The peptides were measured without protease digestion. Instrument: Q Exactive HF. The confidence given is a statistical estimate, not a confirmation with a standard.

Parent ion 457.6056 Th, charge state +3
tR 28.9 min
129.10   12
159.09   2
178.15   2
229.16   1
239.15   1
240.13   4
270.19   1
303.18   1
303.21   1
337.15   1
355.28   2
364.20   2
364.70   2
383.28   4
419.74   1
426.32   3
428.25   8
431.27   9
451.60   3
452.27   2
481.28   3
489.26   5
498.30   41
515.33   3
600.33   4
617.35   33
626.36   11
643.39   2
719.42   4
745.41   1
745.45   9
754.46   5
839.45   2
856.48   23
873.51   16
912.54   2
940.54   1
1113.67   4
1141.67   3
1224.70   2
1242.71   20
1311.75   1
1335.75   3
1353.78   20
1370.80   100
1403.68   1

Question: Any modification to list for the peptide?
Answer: No, there is none to report.

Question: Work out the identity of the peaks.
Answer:
303.21	y2
431.27	y3
617.35	y4
745.45	y5
873.51	y6
270.19	b2
383.28	b3
498.30	b4
626.36	b5
754.46	b6
940.54	b7
1224.70	b9
129.10	y1-H2O
600.33	y4-NH3
856.48	y6-NH3
481.28	b4-NH3
355.28	a3
912.54	a7
451.60	precursor-H2O 3+
1370.80	precursor
159.09	imm(W)

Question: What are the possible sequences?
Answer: RLIDQKWQRK
Chance of being right: 99%
Alternative assignments: none in contention

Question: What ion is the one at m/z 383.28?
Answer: m/z 383.28, ion b3, the first 3 residues (RLI), charge 1+.

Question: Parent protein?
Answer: Erythroid differentiation-related factor 1 (EDRF1, Q3B7T1), residues 183 to 192.

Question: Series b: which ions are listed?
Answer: b2, b3, b4, b5, b6, b7 and b9.

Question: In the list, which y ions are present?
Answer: y2, y3, y4, y5 and y6.